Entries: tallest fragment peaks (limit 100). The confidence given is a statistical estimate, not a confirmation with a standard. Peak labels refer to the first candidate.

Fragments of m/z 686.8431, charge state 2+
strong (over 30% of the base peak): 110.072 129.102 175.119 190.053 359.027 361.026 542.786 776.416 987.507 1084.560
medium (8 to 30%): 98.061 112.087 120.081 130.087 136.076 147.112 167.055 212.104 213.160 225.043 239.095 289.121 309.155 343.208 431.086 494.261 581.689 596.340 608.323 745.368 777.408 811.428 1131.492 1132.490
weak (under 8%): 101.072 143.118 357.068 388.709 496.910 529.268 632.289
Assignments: 101.072 Q immonium, 110.072 H immonium, 112.087 R-NH3 immonium, 175.119 y1, 190.053 b1, 212.104 int PN, 289.121 b2, 309.155 int PPN, 343.208 y3, 388.709 y7++, 494.261 y9++, 542.786 y10++, 608.323 y5, 776.416 y7, 987.507 y9, 1084.560 y10
Best match: (ac)-M(ox)VPPNPAHQPAR, 99%
Modifications: acetylation on the N-terminus and oxidation on M1 | Monoisotopic mass: 1371.6718 Da | Bond coverage: 7 of 11 | From protein: Uncharacterized protein At1g08160 (At1g08160, Q8VZ13) | Residues: 1-12 | Taxon: Arabidopsis thaliana | Observed mass: 1371.672 Da

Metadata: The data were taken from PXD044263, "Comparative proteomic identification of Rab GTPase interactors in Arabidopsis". Sample: Arabidopsis thaliana. Conditions of this sample: strain: Col-0; material: roots; treatment: naphthyl acetic acid; dose: 5 µM; time: 3 days after treatment (17 days growth); medium: 0.3x Murashige and Skoog, 1% sucrose, liquid; extract: anti-GFP co-immunoprecipitation of crosslinked microsomes. Cleaved with trypsin. The mass spectrometer used for acquisition was Q Exactive.